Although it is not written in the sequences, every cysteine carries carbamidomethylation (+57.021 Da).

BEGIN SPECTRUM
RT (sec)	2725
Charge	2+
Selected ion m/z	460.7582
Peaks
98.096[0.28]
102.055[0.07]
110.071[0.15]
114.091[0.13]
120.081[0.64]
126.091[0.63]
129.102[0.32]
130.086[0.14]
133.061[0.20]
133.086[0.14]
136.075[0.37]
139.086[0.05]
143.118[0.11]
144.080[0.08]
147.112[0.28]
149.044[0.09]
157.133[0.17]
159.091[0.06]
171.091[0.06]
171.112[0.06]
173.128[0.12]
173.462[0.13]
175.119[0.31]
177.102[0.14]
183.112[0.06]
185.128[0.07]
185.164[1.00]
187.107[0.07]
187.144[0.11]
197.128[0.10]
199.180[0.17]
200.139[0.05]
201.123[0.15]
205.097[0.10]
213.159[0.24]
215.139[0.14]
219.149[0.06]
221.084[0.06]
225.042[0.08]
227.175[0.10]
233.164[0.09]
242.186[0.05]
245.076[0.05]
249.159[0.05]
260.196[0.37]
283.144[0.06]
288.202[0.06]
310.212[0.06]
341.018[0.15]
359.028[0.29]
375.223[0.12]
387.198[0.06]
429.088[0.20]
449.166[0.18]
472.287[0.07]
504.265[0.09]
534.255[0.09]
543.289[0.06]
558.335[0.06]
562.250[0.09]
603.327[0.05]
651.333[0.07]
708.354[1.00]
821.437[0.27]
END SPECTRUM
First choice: VLGFEDIK 99%
Mods: none | Calculated monoisotopic mass: 919.5015 Da | Precursor mass error: +0.4 ppm | Bonds covered: 7 of 7 | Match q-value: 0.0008 | Order taken from the database: none
Identified fragments: 147.112 y1; 260.196 y2; 375.223 y3; 504.265 y4; 651.333 y5; 708.354 y6; 821.437 y7; 213.159 b2; 129.102 y1-H2O; 130.086 y1-NH3; 185.164 a2; 242.186 a3; 449.166 int(GFED); 102.055 imm(E); 120.081 imm(F)

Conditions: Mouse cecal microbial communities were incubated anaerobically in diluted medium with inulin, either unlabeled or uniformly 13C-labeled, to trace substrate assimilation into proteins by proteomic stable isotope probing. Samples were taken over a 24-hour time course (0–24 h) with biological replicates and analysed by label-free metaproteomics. Cecal microbial cells incubated anaerobically at 37 °C in 10-fold diluted Gifu medium with 4 g/l inulin or U-13C-inulin; proteins trypsin-digested; label-free DDA LC-MS/MS on Orbitrap Fusion. The proteins were cleaved with trypsin. Instrument used: Orbitrap Fusion. Fragmentation used: HCD.